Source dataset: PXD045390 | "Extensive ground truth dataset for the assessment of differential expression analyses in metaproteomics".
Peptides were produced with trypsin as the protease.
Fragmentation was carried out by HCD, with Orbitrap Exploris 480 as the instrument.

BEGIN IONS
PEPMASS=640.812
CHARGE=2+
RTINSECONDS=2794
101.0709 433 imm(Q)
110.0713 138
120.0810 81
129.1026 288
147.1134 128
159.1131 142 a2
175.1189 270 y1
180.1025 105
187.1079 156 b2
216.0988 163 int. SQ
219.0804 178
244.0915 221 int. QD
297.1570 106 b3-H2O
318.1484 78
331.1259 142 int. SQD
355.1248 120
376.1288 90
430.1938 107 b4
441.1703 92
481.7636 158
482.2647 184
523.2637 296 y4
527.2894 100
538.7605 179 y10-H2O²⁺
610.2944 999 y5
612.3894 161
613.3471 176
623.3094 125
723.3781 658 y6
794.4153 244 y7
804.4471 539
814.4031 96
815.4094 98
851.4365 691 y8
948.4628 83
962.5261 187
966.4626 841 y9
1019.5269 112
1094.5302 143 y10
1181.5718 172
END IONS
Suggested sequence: VSQDGAISGYQR
Confidence in the match: 99%
Monoisotopic mass: 1279.6157 Da | Bonds covered: 8 of 11 | Species: Rhizobium johnstonii | Order taken from the database: V1-S2, G9-Q11